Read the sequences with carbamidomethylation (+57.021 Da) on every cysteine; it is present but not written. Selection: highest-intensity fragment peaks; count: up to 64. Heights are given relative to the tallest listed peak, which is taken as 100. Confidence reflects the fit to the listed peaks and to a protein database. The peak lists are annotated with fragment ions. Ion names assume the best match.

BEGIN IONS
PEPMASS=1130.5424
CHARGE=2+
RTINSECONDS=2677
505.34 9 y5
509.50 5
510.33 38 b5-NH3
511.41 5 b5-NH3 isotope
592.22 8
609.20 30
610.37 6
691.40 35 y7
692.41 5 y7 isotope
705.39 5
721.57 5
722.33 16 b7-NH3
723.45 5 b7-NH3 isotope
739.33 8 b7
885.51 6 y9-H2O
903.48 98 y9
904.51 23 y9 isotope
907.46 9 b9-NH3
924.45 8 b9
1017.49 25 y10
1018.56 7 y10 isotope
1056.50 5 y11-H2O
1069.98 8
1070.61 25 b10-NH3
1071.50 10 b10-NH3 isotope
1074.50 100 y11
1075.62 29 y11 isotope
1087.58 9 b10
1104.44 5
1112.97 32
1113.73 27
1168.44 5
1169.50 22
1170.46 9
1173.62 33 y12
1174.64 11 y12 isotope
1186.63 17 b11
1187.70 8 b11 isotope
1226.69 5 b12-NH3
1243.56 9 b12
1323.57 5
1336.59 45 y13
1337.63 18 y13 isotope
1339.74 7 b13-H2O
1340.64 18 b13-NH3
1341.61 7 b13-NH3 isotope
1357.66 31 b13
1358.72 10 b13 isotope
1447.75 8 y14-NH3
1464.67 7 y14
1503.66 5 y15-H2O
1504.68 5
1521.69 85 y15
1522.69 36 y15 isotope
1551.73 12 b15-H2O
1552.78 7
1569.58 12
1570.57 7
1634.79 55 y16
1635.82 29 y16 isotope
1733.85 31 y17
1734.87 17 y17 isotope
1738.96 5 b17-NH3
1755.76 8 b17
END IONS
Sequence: QANNVVLGQYVGNPDGEGEATK
Match confidence: 99%
Mods: none | Formula: C95H150N28O36 | Precursor mass error: -2.9 ppm | Explained intensity: 83% | Bonds covered: 11 of 21 | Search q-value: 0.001 | Protein: Glucose-6-phosphate 1-dehydrogenase (G6PD, P11413) | Taxon: Homo sapiens | Stretches of unproven order: Q1-V5, P14-D15, G16-E17, G18-K22

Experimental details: The sample analysed here came from Homo sapiens. Proteolysis was carried out with trypsin. Spectra were recorded on LTQ Orbitrap using CID fragmentation. Fragments were measured at unit resolution, so match them within 0.5 m/z.